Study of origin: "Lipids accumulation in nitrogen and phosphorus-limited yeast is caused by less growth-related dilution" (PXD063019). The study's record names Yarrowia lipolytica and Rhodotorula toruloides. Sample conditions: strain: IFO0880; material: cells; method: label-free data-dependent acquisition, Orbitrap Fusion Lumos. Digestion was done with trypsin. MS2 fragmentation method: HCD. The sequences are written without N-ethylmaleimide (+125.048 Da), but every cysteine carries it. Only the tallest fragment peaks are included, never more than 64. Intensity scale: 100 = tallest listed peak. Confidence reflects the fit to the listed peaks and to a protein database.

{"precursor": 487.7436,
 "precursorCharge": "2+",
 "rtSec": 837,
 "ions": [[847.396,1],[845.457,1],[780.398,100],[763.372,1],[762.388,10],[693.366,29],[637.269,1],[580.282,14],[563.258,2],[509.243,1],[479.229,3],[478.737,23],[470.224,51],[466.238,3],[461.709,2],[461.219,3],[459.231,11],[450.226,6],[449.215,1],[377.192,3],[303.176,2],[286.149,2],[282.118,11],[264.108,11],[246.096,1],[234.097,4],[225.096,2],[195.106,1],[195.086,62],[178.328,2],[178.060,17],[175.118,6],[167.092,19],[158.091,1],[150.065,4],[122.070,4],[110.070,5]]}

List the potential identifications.
GHSINYQR
Estimated confidence: secure, 99%

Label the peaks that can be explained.
- y6, 780.398
- b2, 195.086
- y5, 693.366
- prec-18^2, 478.737
- a2, 167.092
- y4, 580.282
- b3, 282.118
- y7^2, 459.231
- b3-18, 264.108
- y6-18, 762.388
- y7-18^2, 450.226
- y1, 175.118
- imm. H, 110.070
- y3, 466.238
- b4-18, 377.192
- prec-17^2, 479.229
- y2, 303.176
- y4-17, 563.258
- y2-17, 286.149
- internal HS, 225.096
- y6-17, 763.372
- y3-17, 449.215
- b5, 509.243
- y1-17, 158.091

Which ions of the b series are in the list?
b2, b3 and b5.

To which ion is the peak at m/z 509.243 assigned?
The peak at m/z 509.243 belongs to b5, i.e. the first 5 residues (GHSIN), charge 1+.

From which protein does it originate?
Aconitate hydratase, mitochondrial (RHTO0S_03e11430g, A0A061AM03, Rhodotorula toruloides), residues 42 to 49; it is shared, with other genes numbering 3.